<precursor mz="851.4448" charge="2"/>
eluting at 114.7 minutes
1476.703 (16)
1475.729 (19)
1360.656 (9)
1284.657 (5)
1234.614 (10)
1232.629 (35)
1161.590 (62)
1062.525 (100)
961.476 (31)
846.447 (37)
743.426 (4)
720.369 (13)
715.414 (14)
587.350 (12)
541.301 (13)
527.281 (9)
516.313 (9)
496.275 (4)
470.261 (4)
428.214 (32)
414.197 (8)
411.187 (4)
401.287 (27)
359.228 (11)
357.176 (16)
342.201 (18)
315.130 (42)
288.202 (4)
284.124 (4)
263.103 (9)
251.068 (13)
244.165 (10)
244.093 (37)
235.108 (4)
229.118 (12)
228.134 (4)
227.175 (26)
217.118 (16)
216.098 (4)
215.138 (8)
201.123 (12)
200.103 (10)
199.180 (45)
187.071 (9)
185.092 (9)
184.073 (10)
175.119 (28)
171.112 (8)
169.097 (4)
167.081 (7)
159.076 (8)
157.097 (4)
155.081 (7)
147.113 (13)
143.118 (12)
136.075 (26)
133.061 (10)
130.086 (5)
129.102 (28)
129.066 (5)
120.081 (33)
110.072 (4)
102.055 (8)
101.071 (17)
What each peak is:
175.119: y1
288.202: y2
401.287: y3
516.313: y4
587.350: y5
715.414: y6
846.447: y7
961.476: y8
1062.525: y9
1161.590: y10
1232.629: y11
1475.729: y13
227.175: b2
342.201: b3
470.261: b4
541.301: b5
199.180: a2
143.118: int. AV-CO
159.076: int. AD-CO
171.112: int. AV
187.071: int. AD
200.103: int. QA
201.123: int. VT
216.098: int. DQ-CO
229.118: int. LD
244.093: int. DQ
315.130: int. DQA
357.176: int. LDQ
414.197: int. DQAV
428.214: int. LDQA
101.071: immonium Q
Rank 1: ILDQAVTDMQADLIR
P(correct): 0.99
Also possible: none in contention
Modified residues: none; Elemental formula: C72H124N20O25S; Calculated mass: 1700.8767 Da; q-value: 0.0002; Protein's organism: Chlorella vulgaris; Observed mass: 1700.875 Da

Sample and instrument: The origin of the sample is Chlorella vulgaris. Proteins were digested with trypsin. Mass spectrometer: Q Exactive. Fragmentation method: HCD.